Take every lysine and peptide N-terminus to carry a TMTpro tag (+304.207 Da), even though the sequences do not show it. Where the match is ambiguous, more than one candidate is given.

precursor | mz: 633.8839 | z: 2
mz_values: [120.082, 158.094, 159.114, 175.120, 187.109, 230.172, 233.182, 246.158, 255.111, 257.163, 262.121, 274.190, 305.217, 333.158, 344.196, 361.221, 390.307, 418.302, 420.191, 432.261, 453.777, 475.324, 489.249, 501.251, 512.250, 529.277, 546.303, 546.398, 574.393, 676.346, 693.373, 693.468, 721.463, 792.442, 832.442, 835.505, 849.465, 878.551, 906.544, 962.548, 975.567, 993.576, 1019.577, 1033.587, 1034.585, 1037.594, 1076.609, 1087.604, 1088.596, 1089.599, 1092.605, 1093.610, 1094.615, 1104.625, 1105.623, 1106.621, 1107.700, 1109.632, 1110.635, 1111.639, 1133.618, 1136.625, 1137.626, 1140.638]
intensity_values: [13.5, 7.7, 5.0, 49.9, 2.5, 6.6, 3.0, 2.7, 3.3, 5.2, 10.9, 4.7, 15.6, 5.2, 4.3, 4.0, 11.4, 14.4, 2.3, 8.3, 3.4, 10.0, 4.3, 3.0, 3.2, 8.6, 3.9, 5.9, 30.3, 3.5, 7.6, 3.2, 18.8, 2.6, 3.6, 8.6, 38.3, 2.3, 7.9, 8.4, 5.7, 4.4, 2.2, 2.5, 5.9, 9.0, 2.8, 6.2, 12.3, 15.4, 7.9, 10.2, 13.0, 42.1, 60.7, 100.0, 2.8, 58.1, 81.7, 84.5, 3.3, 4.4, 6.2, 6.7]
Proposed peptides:
- IGVFNASVR [99%]
PTMs: only the fixed ones
Chemical formula: C51[13C]7H96N14[15N]2O15
Calculated monoisotopic mass: 1265.7417 Da
Protein's organism: Mus musculus
Interpreted peaks:
mz,ion
175.120,y1
849.465,y8
574.393,b3
721.463,b4
305.217,intact tag
418.302,b1
120.082,Imm-F
390.307,a1
475.324,b2
835.505,b5
529.277,y5-NH3
432.261,y4
906.544,b6
158.094,y1-NH3
693.373,y6
546.398,a3
975.567,b7-H2O
257.163,y2-NH3
333.158,internal-FNA
274.190,y2
993.576,b7
344.196,y3-NH3
361.221,y3
546.303,y5
832.442,y8-NH3
676.346,y6-NH3
693.468,a4
792.442,y7
420.191,internal-FNAS
878.551,a6

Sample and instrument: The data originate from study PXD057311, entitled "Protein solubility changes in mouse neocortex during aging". Species sampled: Mus musculus. Conditions of this sample: run type: fraction series; material: neocortex; fraction: basic pH fraction 20. Protein cleavage by trypsin. Instrument: Orbitrap Exploris 480 (fragmentation by HCD).